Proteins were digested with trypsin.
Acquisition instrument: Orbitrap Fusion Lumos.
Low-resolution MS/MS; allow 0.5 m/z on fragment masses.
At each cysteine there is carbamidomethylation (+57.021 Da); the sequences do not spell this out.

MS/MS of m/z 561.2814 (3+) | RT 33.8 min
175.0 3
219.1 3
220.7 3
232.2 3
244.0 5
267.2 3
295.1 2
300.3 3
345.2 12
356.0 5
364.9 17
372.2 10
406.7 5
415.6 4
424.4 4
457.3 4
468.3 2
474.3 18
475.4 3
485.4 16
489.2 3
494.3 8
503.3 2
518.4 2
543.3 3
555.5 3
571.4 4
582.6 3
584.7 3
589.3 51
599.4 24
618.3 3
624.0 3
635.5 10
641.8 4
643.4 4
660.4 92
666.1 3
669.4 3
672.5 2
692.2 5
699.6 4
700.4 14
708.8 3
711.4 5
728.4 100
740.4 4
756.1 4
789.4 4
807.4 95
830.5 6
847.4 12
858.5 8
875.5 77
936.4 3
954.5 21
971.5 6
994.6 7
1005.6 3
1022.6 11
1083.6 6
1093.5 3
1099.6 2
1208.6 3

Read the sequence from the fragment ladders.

Precursor m/z 561.2814, charge 3+, neutral mass 1680.822 Da.

y ions in order from the C-terminus, measured from water plus a proton (19.018):
y2 232.2: +213.2 = a gap that may be G + R, or N + V (this step gives no order)
y3 345.2: +113.0 = L/I
y4 474.3: +129.1 = E
y5 589.3: +115.0 = D
y6 660.4: +71.1 = A
y7 807.4: +147.0 = F
y8 954.5: +147.1 = F
y9 1083.6: +129.1 = E
Remainder from the last y ion to MH+: 598.2 = a gap (residues unknown)

b ions, from the N-terminus, starting at a proton (1.007):
b? 372.2: +371.2 = a gap (residues unknown)
b? 485.4: +113.2 = L/I
b? 728.4: +243.0 = a gap that may be D + K/Q, or E + N, or G + W, or R + S (this step gives no order)
b? 875.5: +147.1 = F
b? 1022.6: +147.1 = F
b? 1093.5: +70.9 = A
b? 1208.6: +115.1 = D

Given the precursor mass, the b ion at 485.4 and the y ion at 1083.6 break bonds that are 113.8 apart: N

From these steps alone: {371.2}LNEFFADEL{213.2}. L stands for leucine or isoleucine, which have the same mass.

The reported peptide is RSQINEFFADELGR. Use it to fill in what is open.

Gap 371.2 -> RSQ (371.192)
Gap 213.2 -> GR (213.123)
Whole peptide: calculated 1680.822 Da, measured 1680.822.

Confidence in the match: almost certain
Annotation: y2 (232.2); y5^2 (295.1); b5^2 (300.3); y3 (345.2); b6^2 (364.9); b3 (372.2); b4-17 (468.3); y4 (474.3); y4 iso1 (475.4); b4 (485.4); y5 (589.3); b5 or y10^2 (599.4); y6-17 (643.4); y6 (660.4); b11^2 (669.4); a6 (700.4); b6 (728.4); y7-18 (789.4); y7 (807.4); a7 (847.4); b7 (875.5); y8 (954.5); b8-17 (1005.6); b8 (1022.6); y9 (1083.6); b9 (1093.5); b10 (1208.6)